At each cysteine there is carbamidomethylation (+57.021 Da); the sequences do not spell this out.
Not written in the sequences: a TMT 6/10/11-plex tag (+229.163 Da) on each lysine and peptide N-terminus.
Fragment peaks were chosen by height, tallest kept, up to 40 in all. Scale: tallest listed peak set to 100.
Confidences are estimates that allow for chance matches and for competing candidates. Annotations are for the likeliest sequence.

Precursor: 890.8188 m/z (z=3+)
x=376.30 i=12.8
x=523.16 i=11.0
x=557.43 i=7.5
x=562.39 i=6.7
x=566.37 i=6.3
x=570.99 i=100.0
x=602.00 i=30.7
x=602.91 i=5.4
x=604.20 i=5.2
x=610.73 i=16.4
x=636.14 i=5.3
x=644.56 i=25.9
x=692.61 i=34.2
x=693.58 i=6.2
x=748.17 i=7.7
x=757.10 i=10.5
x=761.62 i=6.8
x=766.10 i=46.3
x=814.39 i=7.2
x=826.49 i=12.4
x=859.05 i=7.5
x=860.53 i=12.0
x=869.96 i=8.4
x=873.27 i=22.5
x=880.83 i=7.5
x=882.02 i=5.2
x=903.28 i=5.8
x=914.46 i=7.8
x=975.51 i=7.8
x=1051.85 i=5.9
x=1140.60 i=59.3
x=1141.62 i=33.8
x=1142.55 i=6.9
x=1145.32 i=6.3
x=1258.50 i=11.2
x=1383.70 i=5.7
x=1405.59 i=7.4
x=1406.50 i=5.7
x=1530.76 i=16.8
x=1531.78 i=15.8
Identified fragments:
ion	m/z
y1 +K	376.30
y3 +NN	604.20
y9	1140.60
y9^2	570.99
y10^2 +F	644.56
y12^2 +AY	761.62
b6	860.53
b10^2	610.73
b11 +Y	1383.70
b11^2	692.61
b12 +F	1530.76
b12^2	766.10
b13^2 +P	814.39
b10-H2O^2	602.00
b12-H2O^2	757.10
y9 M+1	1141.62
b12 M+1	1531.78
Potential peptides:
- SLDITTSTTAYFPPGATLNNK - 0.90
Mods: only the fixed ones
Share of listed intensity explained: 70%
Backbone bonds with an ion: 8 of 20
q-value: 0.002
From protein: DnaJ homolog subfamily C member 10 (DNAJC10, Q8IXB1)
Location: 303-323
Taxon: Homo sapiens
Observed mass: 2669.435 Da
Order not shown by the fragments: S1-T6, S7-T9, P14-L18

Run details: Material from Homo sapiens was analysed. The sample: fraction: 18. Protein digestion was performed with trypsin. Instrument: Orbitrap Fusion Lumos, CID. Fragment m/z values are accurate only to about 0.5.